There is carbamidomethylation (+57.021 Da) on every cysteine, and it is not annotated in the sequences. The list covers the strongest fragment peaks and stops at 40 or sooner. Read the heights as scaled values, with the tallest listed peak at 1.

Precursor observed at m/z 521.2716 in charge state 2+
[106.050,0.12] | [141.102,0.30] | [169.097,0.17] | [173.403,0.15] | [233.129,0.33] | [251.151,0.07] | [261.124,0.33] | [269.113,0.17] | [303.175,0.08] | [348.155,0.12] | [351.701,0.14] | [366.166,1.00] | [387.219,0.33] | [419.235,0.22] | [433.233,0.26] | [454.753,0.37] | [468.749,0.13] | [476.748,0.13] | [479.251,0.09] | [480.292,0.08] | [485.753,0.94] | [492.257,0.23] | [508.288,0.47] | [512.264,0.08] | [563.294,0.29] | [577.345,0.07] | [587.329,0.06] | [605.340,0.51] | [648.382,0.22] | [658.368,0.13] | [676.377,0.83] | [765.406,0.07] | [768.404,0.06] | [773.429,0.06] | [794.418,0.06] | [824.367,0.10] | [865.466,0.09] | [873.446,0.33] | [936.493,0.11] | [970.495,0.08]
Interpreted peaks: 106.050: y1, 141.102: a2, 169.097: b2, 233.129: int. PY-CO, 251.151: int. HI, 261.124: int. PY, 269.113: y2, 348.155: y3-H2O, 366.166: y3, 387.219: b8++, 468.749: b9++, 476.748: y9-H2O++, 479.251: y4, 485.753: y9++, 492.257: int. PGTVH, 512.264: prec-H2O++, 563.294: b6, 605.340: int. PGTVHI, 648.382: a7, 658.368: b7-H2O, 676.377: b7, 773.429: b8, 873.446: y8, 936.493: b9, 970.495: y9
Sequences that fit: {"APGTVHIPYS": 0.99}
Modified residues: none; Molecular formula: C48H72N12O14; Theoretical neutral mass: 1040.5291 Da; Precursor mass error: -0.4 ppm; Backbone bonds with an ion: 6 of 9; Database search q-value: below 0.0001; Protein: cysteine-S-conjugate beta-lyase (patB, A0A0D8FX10); Protein positions: 209-218; Organism: Ferrimicrobium acidiphilum; Peptide ends: one end was not made by the enzyme; Residues whose order the peaks leave open: G3-H6

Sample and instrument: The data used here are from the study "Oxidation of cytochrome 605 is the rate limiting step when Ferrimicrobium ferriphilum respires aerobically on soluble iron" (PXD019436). The biological source of the sample is Ferrimicrobium acidiphilum DSM 19497. Sample conditions: strain: DSM 19497; material: cells. The proteins underwent trypsin digestion. The peptide ions were fragmented by HCD; the mass spectrometer was Orbitrap Fusion.